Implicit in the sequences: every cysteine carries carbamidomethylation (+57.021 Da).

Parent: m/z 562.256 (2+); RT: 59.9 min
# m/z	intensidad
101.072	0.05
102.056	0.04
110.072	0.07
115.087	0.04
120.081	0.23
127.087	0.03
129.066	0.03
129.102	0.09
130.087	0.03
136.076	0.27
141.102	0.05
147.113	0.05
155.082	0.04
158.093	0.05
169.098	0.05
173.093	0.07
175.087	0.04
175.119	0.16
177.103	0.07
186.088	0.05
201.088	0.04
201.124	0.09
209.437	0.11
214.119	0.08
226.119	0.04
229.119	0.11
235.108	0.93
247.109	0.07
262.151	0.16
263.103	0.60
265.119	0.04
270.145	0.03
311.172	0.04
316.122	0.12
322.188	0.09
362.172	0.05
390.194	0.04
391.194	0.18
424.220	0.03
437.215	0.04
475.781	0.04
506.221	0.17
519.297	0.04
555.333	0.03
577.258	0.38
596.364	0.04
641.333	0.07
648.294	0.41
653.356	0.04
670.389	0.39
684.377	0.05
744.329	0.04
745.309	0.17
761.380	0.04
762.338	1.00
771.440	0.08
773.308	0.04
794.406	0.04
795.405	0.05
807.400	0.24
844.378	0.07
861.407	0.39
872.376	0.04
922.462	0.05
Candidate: DFVNAADESR, 99%
Modifications: none
Formula: C46H70N14O19
Intensity explained: 62%
Bonds covered: 8 of 9
Species: Homo sapiens
Observed mass: 1122.497 Da
Matched peaks:
* 175.119 = y1
* 262.151 = y2
* 391.194 = y3
* 506.221 = y4
* 577.258 = y5
* 648.294 = y6
* 762.338 = y7
* 861.407 = y8
* 263.103 = b2
* 362.172 = b3
* 158.093 = y1-NH3
* 744.329 = y7-H2O
* 745.309 = y7-NH3
* 844.378 = y8-NH3
* 235.108 = a2
* 186.088 = internal NA
* 214.119 = internal VN
* 102.056 = imm(E)
* 120.081 = imm(F)

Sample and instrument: The biological material was derived from Homo sapiens. Conditions of this sample: material: stimulated saliva; extract: LysC and trypsin digest; method: nano-LC C18 reversed phase, Q Exactive HF, top12 DDA HCD. Fragmented using HCD.